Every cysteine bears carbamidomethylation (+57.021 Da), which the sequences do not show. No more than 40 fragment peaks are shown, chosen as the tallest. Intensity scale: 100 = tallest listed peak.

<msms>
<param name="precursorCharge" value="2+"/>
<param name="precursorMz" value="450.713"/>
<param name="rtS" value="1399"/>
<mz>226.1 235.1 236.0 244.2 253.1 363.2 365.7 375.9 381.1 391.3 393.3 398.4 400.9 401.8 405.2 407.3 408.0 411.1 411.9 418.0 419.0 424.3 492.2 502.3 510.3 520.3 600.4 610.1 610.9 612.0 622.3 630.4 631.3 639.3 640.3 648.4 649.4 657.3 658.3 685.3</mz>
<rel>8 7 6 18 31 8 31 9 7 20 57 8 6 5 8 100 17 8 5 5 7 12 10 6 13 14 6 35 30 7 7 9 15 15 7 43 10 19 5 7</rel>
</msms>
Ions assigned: y(6)^2 at 393.3, y(5) at 648.4, b(2) at 253.1, y(3) at 391.3, b(5) at 657.3, y(2) at 244.2, y(5)-NH3 at 631.3, b(5)-H2O at 639.3, y(4) at 520.3, b(4) at 510.3, b(4)-H2O at 492.2, y(5) 13C at 649.4, y(5)-H2O at 630.4, b(3)-H2O at 363.2, y(2)-H2O at 226.1, b(2)-H2O at 235.1, b(3) at 381.1, y(4)-H2O at 502.3, b(5) 13C at 658.3
Best candidate: DHQEFPK, very high, 99%
Mods: none; Formula: C40H57N11O13; Intensity explained: 49%; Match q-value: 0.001; Order not shown by the fragments: P6-K7

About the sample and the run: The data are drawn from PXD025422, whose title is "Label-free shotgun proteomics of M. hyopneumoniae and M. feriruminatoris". The study's record names Mesomycoplasma hyopneumoniae 232 and Mycoplasma feriruminatoris. Conditions of this sample: strain: 232; material: cells; medium: Hayflick medium without glucose with 0.5% sodium pyruvate; time: 48 h growth. Digestion: trypsin. Acquisition: CID on LTQ Orbitrap Velos. Low-resolution MS/MS; allow 0.5 m/z on fragment masses.